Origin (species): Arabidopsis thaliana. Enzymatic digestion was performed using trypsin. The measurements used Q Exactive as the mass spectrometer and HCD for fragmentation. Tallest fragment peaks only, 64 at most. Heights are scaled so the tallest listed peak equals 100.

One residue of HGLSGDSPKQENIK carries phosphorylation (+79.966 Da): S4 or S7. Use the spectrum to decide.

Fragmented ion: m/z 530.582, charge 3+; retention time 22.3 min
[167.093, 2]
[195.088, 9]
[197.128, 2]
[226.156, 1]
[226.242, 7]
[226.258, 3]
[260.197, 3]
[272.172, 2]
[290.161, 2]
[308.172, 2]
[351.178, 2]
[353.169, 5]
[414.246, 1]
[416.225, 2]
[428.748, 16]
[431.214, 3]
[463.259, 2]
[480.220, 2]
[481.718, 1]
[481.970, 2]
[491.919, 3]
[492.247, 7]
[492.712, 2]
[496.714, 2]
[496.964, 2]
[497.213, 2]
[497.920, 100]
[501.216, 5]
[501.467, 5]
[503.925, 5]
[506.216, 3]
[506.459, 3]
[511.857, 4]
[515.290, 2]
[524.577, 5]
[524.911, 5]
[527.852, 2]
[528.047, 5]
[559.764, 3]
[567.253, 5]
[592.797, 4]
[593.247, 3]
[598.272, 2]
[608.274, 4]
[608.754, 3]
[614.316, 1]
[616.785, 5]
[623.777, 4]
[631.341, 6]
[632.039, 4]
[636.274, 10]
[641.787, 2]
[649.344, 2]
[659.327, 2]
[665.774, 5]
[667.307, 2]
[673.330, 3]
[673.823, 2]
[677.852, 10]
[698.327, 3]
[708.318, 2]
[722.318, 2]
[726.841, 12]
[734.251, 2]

The modification is placed on S7, which gives HGLSGDS[Phospho]PKQENIK. Ion evidence (b6 at 567.253 and y10^2+ at 598.272) fits S7, not S4.

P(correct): 0.99
Fragment assignments:
  260.197 y2
  631.341 y5
  428.748 y7^2+
  598.272 y10^2+
  641.787 y11^2+
  698.327 y12^2+
  726.841 y13^2+
  195.088 b2
  308.172 b3
  567.253 b6
  734.251 b7
  608.754 b11^2+
  665.774 b12^2+
  722.318 b13^2+
  614.316 y5-17
  463.259 y8-98^2+
  592.797 y11-98^2+
  649.344 y12-98^2+
  677.852 y13-98^2+
  290.161 b3-18
  636.274 b7-98
  431.214 b9-98^2+
  559.764 b11-98^2+
  616.785 b12-98^2+
  673.330 b13-98^2+
  167.093 a2
  497.920 precursor-98^3+
  524.577 precursor-18^3+
  524.911 precursor-17^3+
  226.156 internal PK